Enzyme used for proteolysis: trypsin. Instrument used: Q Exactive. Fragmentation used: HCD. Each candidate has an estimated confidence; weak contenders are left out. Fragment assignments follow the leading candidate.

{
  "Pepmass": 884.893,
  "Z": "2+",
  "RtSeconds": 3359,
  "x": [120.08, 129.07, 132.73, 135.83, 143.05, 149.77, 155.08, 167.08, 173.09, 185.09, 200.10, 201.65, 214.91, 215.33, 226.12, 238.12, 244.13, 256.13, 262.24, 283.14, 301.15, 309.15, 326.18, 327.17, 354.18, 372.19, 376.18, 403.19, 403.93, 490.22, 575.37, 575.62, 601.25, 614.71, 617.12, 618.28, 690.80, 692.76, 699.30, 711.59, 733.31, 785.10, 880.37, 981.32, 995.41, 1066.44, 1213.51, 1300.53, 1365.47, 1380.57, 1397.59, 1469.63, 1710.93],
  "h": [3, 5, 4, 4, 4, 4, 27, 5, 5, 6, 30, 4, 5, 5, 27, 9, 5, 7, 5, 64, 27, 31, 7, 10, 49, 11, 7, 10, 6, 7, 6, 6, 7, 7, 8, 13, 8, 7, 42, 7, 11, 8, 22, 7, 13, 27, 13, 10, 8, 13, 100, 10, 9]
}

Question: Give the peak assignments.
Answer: 120.08 immonium F | 129.07 b2 | 155.08 int. AT-18 | 167.08 int. PS-18 | 173.09 int. AT | 185.09 int. PS | 200.10 b3 | 226.12 int. AAT-18 | 238.12 int. APS-18 | 244.13 int. AAT | 256.13 int. APS | 283.14 b4-18 | 301.15 b4 | 354.18 b5-18 | 372.19 b5 | 376.18 y4 | 403.19 int. APSF | 490.22 y5 | 601.25 y6-17 | 618.28 y6 | 699.30 y13^2 | 733.31 y7 | 880.37 y8 | 995.41 y9 | 1066.44 y10 | 1213.51 y11 | 1300.53 y12 | 1380.57 y13-17 | 1397.59 y13

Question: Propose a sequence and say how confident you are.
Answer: GAATAPSFADFDQNGDGK (confidence 0.99)

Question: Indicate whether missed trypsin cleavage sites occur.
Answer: It has none.

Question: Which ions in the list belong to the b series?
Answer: b2, b3, b4 and b5.

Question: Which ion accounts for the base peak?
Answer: The peak at m/z 1397.59 is y13: the last 13 residues (PSFADFDQNGDGK), charge 1+.

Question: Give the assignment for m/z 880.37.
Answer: m/z 880.37 corresponds to y8, i.e. the last 8 residues (FDQNGDGK), charge 1+.